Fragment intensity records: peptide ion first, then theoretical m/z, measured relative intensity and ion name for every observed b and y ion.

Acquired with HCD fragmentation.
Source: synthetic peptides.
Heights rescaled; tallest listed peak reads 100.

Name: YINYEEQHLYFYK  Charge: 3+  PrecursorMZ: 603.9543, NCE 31
147.1128 | 71 = y1+
277.1547 | 42 = b2+
310.1761 | 48 = y2+
391.1976 | 11 = b3+
457.2445 | 45 = y3+
564.2797 | 8 = y8++
620.3079 | 66 = y4+
628.8010 | 10 = y9++
710.3326 | 43 = y10++
733.3920 | 28 = y5+
767.3541 | 100 = y11++
823.8961 | 27 = y12++
870.4509 | 46 = y6+
998.5094 | 33 = y7+
1077.4636 | 8 = b8+
1127.5520 | 27 = y8+
1256.5946 | 35 = y9+

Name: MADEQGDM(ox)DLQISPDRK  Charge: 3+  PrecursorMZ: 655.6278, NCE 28
147.1128 | 1 = y1+
203.0849 | 44 = b2+
258.1505 | 3 = y4++
301.6665 | 9 = y5++
303.2139 | 21 = y2+
318.1118 | 33 = b3+
358.2085 | 4 = y6++
418.2408 | 1 = y3+
422.2378 | 3 = y7++
447.1544 | 17 = b4+
478.7798 | 7 = y8++
515.2936 | 39 = y4+
536.2933 | 3 = y9++
575.2130 | 11 = b5+
602.3256 | 80 = y5+
609.8110 | 11 = y10++
667.3245 | 7 = y11++
695.8352 | 69 = y12++
715.4097 | 43 = y6+
747.2614 | 3 = b7+
759.8645 | 34 = y13++
824.3858 | 29 = y14++
843.4683 | 33 = y7+
881.8992 | 100 = y15++
917.4178 | 67 = y16++
956.5524 | 10 = y8+
1009.3237 | 18 = b9+
1071.5793 | 4 = y9+
1122.4078 | 4 = b10+
1218.6147 | 3 = y10+
1250.4664 | 4 = b11+
1390.6631 | 2 = y12+

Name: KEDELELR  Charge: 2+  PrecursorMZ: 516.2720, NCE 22
175.1190 | 5 = y1+
258.1448 | 5 = b2+
288.2030 | 56 = y2+
373.1718 | 13 = b3+
417.2456 | 6 = y3+
502.2144 | 8 = b4+
530.3297 | 12 = y4+
615.2985 | 3 = b5+
659.3723 | 19 = y5+
744.3410 | 45 = b6+
774.3992 | 52 = y6+
857.4251 | 3 = b7+
903.4418 | 100 = y7+

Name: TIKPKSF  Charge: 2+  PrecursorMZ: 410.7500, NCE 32
166.0863 | 23 = y1+
215.1390 | 14 = b2+
253.1183 | 15 = y2+
303.6841 | 8 = y5++
328.2105 | 4 = b6++
360.2262 | 4 = y6++
381.2133 | 20 = y3+
440.2867 | 1 = b4+
478.2660 | 71 = y4+
568.3817 | 2 = b5+
606.3610 | 100 = y5+
655.4138 | 2 = b6+
719.4450 | 5 = y6+

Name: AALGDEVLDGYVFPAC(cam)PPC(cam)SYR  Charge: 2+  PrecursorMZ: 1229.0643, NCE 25
175.1190 | 3 = y1+
338.1823 | 2 = y2+
425.2143 | 2 = y3+
428.2140 | 3 = b5+
557.2566 | 5 = b6+
656.3250 | 17 = b7+
682.2977 | 4 = y5+
769.4091 | 8 = b8+
779.3505 | 66 = y6+
884.4360 | 11 = b9+
939.3812 | 13 = y7+
941.4575 | 6 = b10+
1010.4183 | 3 = y8+
1104.5208 | 17 = b11+
1107.4711 | 100 = y9+
1203.5892 | 23 = b12+
1254.5394 | 58 = y10+
1350.6576 | 17 = b13+
1353.6078 | 22 = y11+
1516.6711 | 5 = y12+
1518.7474 | 2 = b15+
1573.6926 | 13 = y13+
1678.7781 | 6 = b16+
1688.7196 | 12 = y14+
1801.8036 | 9 = y15+
1900.8721 | 1 = y16+

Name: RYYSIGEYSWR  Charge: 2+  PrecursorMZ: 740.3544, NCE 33
175.1190 | 100 = y1+
320.1717 | 9 = b2+
361.1983 | 12 = y2+
370.6899 | 2 = b6++
448.2303 | 9 = y3+
483.2350 | 7 = b3+
560.2589 | 5 = b9++
570.2671 | 14 = b4+
611.2936 | 74 = y4+
683.3511 | 24 = b5+
797.3577 | 31 = y6+
869.4152 | 100 = b7+
910.4418 | 16 = y7+
997.4738 | 32 = y8+
1032.4785 | 29 = b8+
1119.5105 | 55 = b9+
1160.5371 | 48 = y9+
1305.5898 | 26 = b10+
1323.6005 | 71 = y10+

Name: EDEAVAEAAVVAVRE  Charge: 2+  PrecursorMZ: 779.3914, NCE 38
148.0604 | 5 = y1+
245.0768 | 44 = b2+
304.1616 | 15 = y2+
374.1194 | 43 = b3+
403.2299 | 9 = y3+
445.1565 | 22 = b4+
474.2671 | 23 = y4+
544.2249 | 4 = b5+
573.3355 | 22 = y5+
615.2620 | 3 = b6+
672.4039 | 20 = y6+
743.4410 | 30 = y7+
814.4781 | 54 = y8+
943.5208 | 41 = y9+
1014.5579 | 100 = y10+
1113.6262 | 29 = y11+
1184.6633 | 10 = y12+
1313.7059 | 3 = y13+

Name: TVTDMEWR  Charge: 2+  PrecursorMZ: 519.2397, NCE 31
175.1190 | 5 = y1+
201.1234 | 21 = b2+
302.1711 | 2 = b3+
361.1983 | 18 = y2+
490.2408 | 5 = y3+
621.2814 | 28 = y4+
736.3083 | 17 = y5+
837.3560 | 100 = y6+
936.4244 | 2 = y7+

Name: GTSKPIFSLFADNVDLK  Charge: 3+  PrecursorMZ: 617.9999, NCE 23
147.1128 | 7 = y1+
159.0764 | 3 = b2+
260.1969 | 9 = y2+
366.2080 | 2 = b7++
374.2034 | 3 = b4+
375.2238 | 7 = y3+
387.7032 | 4 = y7++
409.7240 | 16 = b8++
461.2375 | 51 = y8++
466.2660 | 17 = b9++
474.2922 | 4 = y4+
517.7795 | 8 = y9++
539.8002 | 16 = b10++
561.2955 | 4 = y10++
575.3188 | 6 = b11++
584.3402 | 7 = b6+
588.3351 | 10 = y5+
632.8323 | 1 = b12++
634.8297 | 1 = y11++
689.8537 | 1 = b13++
703.3621 | 58 = y6+
731.4086 | 14 = b7+
739.3879 | 4 = b14++
739.8981 | 3 = y13++
774.3992 | 100 = y7+
796.9014 | 3 = b15++
803.9456 | 1 = y14++
818.4407 | 44 = b8+
847.4616 | 6 = y15++
853.4434 | 1 = b16++
921.4677 | 89 = y8+
931.5247 | 67 = b9+
1034.5516 | 6 = y9+
1078.5931 | 3 = b10+
1121.5837 | 3 = y10+

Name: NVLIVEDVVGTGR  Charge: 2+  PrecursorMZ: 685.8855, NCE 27
175.1190 | 1 = y1+
214.1186 | 73 = b2+
232.1404 | 6 = y2+
327.2027 | 98 = b3+
333.1881 | 5 = y3+
390.2096 | 25 = y4+
440.2867 | 30 = b4+
466.2458 | 2 = y9++
489.2780 | 15 = y5+
539.3552 | 7 = b5+
579.3299 | 3 = y11++
588.3464 | 11 = y6+
668.3978 | 2 = b6+
703.3734 | 20 = y7+
783.4247 | 3 = b7+
832.4159 | 46 = y8+
882.4931 | 3 = b8+
931.4843 | 100 = y9+
1044.5684 | 60 = y10+
1157.6525 | 47 = y11+

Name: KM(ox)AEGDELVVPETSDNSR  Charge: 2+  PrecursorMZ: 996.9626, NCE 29
175.1190 | 2 = y1+
262.1510 | 1 = y2+
276.1376 | 5 = b2+
347.1747 | 2 = b3+
376.1939 | 11 = y3+
476.2173 | 4 = b4+
491.2209 | 1 = y4+
578.2529 | 3 = y5+
648.2657 | 6 = b6+
679.3005 | 7 = y6+
777.3083 | 3 = b7+
808.3431 | 3 = y7+
890.3924 | 8 = b8+
905.3959 | 100 = y8+
989.4608 | 14 = b9+
1004.4644 | 37 = y9+
1088.5293 | 20 = b10+
1103.5327 | 17 = y10+
1216.6168 | 7 = y11+
1345.6594 | 6 = y12+
1517.7078 | 2 = y14+

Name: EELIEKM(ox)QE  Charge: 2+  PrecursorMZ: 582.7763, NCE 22
148.0604 | 14 = y1+
259.0925 | 43 = b2+
276.1190 | 7 = y2+
372.1765 | 36 = b3+
397.1917 | 14 = y6++
423.1544 | 5 = y3+
445.2204 | 7 = b7++
453.7337 | 22 = y7++
485.2606 | 13 = b4+
509.2497 | 12 = b8++
518.2550 | 3 = y8++
551.2494 | 39 = y4+
614.3032 | 6 = b5+
680.2920 | 100 = y5+
793.3760 | 54 = y6+
889.4335 | 12 = b7+
906.4601 | 38 = y7+
1017.4921 | 5 = b8+

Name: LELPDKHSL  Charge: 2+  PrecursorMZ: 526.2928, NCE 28
132.1019 | 1 = y1+
219.1339 | 8 = y2+
243.1339 | 100 = b2+
348.6874 | 17 = y6++
356.1928 | 5 = y3+
356.2180 | 10 = b3+
405.2294 | 49 = y7++
417.2294 | 3 = b7++
460.7455 | 15 = b8++
469.7507 | 19 = y8++
484.2878 | 10 = y4+
599.3148 | 4 = y5+
696.3675 | 96 = y6+
809.4516 | 35 = y7+
833.4516 | 2 = b7+
920.4836 | 3 = b8+
938.4942 | 7 = y8+